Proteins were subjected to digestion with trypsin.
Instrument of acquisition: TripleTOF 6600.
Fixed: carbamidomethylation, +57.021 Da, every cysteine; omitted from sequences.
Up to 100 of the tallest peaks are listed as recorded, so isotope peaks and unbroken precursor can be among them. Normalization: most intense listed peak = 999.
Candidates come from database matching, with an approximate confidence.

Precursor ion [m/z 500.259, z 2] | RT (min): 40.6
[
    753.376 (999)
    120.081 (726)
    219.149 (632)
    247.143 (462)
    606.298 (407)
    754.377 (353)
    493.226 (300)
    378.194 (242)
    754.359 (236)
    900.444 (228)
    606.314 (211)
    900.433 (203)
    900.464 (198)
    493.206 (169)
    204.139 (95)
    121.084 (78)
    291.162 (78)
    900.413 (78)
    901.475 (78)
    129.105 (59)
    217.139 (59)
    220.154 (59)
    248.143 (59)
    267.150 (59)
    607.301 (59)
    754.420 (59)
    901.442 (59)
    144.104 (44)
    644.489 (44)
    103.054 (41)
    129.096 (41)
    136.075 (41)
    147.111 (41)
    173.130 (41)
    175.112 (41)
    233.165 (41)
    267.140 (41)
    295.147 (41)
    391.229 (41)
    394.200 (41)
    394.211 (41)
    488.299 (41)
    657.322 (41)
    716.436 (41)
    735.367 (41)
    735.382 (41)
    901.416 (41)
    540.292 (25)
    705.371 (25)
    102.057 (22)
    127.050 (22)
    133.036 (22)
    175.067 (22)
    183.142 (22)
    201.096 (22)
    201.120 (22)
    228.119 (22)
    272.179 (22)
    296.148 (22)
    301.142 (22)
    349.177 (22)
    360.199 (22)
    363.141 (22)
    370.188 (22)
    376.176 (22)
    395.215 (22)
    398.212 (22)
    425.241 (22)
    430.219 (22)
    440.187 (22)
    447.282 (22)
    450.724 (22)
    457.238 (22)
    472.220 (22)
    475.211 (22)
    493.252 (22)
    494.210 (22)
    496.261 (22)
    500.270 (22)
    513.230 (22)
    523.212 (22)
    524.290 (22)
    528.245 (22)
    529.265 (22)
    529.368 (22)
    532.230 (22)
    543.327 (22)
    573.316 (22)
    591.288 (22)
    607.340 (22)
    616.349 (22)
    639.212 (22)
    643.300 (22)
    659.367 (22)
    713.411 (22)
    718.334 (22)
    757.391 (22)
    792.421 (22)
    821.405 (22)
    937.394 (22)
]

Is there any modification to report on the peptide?
No modifications to list.

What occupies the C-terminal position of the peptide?
Residue: lysine (K).

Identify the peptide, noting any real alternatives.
{"VFFLDSSGK": "99%"}

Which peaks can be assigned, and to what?
147.111 = y1; 204.139 = y2; 291.162 = y3; 378.194 = y4; 493.226 = y5; 606.314 = y6; 753.376 = y7; 900.444 = y8; 450.724 = y8^2+; 247.143 = b2; 394.211 = b3; 475.211 = y5-18; 295.147 = y6-17^2+; 735.367 = y7-18; 219.149 = a2; 175.067 = int SS; 120.081 = imm(F); 121.084 = imm(F) iso1; 220.154 = a2 iso1; 248.143 = b2 iso1; 395.215 = b3 iso1; 754.377 = y7 iso1; 901.442 = y8 iso1

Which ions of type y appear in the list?
y1, y2, y3, y4, y5, y6, y7 and y8.

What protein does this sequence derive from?
inorganic diphosphatase (VitviT2T_003817, A0ABY9BNE1), residues 65 to 73 (not unique: other genes encoding it, 2).